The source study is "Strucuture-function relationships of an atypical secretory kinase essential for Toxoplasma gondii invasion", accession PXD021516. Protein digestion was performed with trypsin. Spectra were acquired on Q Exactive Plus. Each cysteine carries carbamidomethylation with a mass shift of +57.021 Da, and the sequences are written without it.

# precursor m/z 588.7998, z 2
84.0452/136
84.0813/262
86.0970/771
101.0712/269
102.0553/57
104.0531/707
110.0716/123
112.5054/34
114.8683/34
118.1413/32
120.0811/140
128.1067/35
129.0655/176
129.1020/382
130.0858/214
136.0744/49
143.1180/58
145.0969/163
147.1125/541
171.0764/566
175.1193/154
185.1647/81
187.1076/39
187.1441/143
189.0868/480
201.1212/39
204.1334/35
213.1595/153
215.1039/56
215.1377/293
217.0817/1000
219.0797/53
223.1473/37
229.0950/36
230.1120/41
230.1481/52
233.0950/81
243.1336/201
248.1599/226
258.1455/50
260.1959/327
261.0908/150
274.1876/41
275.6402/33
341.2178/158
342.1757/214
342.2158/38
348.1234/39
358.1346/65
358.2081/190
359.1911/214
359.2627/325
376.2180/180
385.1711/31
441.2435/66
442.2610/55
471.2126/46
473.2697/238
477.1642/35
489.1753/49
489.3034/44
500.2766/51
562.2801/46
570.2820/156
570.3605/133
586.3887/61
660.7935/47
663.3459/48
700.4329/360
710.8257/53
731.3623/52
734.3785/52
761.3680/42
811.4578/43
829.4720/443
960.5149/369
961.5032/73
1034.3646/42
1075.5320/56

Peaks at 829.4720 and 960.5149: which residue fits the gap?
The step is 131.0429; methionine (M) has residue mass 131.0405 and matches it.

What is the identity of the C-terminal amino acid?
Lysine, i.e. K.

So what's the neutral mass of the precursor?
1175.585 Da, the result of (m/z minus 1.00728) times 2.

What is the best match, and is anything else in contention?
  TDMENNIVIK (99%)

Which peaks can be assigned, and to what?
84.0452 is imm. E-H2O | 84.0813 is imm. K-NH3 | 86.0970 is imm. L/I | 102.0553 is imm. E | 104.0531 is imm. M | 129.1020 is y1-H2O | 130.0858 is y1-NH3 | 147.1125 is y1 | 185.1647 is internal IV-CO | 189.0868 is a2 | 213.1595 is internal IV | 217.0817 is b2 | 233.0950 is internal ME-CO | 260.1959 is y2 | 261.0908 is internal ME | 342.1757 is internal NNI | 348.1234 is b3 | 358.1346 is internal ENN | 359.2627 is y3 | 441.2435 is internal NNIV | 477.1642 is b4 | 489.1753 is internal MENN | 586.3887 is y5 | 700.4329 is y6 | 811.4578 is y7-H2O | 829.4720 is y7 | 960.5149 is y8 | 1075.5320 is y9

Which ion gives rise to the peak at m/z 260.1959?
The peak at m/z 260.1959 is assigned to y2, which represents the last 2 residues (IK), charge 1+.

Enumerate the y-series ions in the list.
y1, y2, y3, y5, y6, y7, y8 and y9.

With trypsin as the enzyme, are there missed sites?
Missed sites: 0.

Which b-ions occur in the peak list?
b2, b3 and b4.